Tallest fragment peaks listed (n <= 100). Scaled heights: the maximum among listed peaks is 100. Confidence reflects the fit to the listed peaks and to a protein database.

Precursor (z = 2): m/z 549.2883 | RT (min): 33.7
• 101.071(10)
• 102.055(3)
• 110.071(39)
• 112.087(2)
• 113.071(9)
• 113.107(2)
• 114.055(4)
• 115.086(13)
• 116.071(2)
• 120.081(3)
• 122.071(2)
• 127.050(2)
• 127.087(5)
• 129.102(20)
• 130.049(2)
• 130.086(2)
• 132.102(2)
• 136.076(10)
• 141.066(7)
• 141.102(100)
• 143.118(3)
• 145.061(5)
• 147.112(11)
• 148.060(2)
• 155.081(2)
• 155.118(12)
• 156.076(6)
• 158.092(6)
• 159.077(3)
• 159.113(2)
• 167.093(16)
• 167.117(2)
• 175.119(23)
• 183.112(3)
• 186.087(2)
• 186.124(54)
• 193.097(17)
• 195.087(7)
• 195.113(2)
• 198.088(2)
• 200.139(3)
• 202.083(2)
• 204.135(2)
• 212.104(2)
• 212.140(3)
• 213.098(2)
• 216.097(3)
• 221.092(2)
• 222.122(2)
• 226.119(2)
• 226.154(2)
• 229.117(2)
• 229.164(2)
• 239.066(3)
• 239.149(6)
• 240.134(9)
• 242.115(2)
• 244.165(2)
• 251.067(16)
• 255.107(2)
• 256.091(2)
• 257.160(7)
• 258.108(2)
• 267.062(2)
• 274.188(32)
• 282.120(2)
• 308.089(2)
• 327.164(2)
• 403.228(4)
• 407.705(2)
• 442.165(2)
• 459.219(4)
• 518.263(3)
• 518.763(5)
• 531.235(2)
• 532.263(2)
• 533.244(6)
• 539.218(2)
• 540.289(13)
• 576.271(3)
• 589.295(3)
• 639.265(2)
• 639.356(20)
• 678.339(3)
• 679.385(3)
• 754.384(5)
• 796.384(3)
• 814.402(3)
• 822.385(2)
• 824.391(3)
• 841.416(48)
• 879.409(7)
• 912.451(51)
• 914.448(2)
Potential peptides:
- (cam)-KASDVHEVR: 65%
- K(cam)ASDVHEVR: 20%
The peaks do not settle the modification site.
Source protein: Pyruvate kinase PKM (PKM, P14618) | Precursor neutral mass: 1096.562 Da
Peak assignments for the first candidate:
y1	175.119
y2	274.188
y3	403.228
y4	540.289
y5	639.356
y6	754.384
y7	841.416
y8	912.451
b1	186.124
b2	257.160
b4	459.219
b7	824.391
y1-NH3	158.092
b2-H2O	239.149
b2-NH3	240.134
b3-NH3	327.164
a2	229.164
internal-AS-H2O	141.066
internal-AS	159.077
internal-EV	229.117
imm. E	102.055
imm. H	110.071
imm. R-NH3	112.087

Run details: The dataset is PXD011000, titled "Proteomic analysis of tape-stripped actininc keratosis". Derived from Homo sapiens. Conditions of this sample: material: skin stratum corneum (tape strip); clinical group: actinic keratosis lesion. The peptides result from digestion with trypsin. Data were collected with HCD fragmentation on Q Exactive.